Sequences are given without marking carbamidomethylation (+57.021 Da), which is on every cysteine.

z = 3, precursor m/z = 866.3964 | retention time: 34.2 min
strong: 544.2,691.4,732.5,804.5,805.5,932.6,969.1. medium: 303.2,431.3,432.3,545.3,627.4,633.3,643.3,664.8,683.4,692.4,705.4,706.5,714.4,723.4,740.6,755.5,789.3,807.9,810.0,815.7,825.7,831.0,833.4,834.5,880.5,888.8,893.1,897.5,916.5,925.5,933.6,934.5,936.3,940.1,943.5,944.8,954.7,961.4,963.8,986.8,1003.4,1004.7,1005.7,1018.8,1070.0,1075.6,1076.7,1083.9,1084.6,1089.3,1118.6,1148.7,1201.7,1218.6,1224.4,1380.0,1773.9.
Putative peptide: EREM[Dioxidation]VATQQEMNDAQLM[Oxidation]LQQR (60%) or EREMVATQQEM[Dioxidation]NDAQLM[Oxidation]LQQR (20%)
Positional isomers that this scan does not fully resolve.
Neutral mass: 2596.167 Da
Fragment ions (best match): 303.2 is y2; 431.3 is y3; 544.2 is y4; 691.4 is y5; 804.5 is y6; 932.6 is y7; 1003.4 is y8; 1118.6 is y9; 925.5 is y15++; 961.4 is y16++; 683.4 is b11++; 740.6 is b12++; 833.4 is b14++; 897.5 is b15++; 1083.9 is b18++; 916.5 is y15-H2O++; 545.3 is y4 isotope; 692.4 is y5 isotope; 805.5 is y6 isotope; 933.6 is y7 isotope

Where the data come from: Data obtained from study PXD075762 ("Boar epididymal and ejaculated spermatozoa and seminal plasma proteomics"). Sample: Sus scrofa domesticus. Experimental condition: strain: Pietrain; material: ejaculated spermatozoa; health: mature fertile; fraction: gel band 16; extract: SDS extraction, SDS-PAGE in-gel tryptic digest. Proteolytic enzyme: trypsin. Note that the data were acquired on LTQ Orbitrap Velos with CID fragmentation. Fragment masses are of low resolution, good to about 0.5 m/z.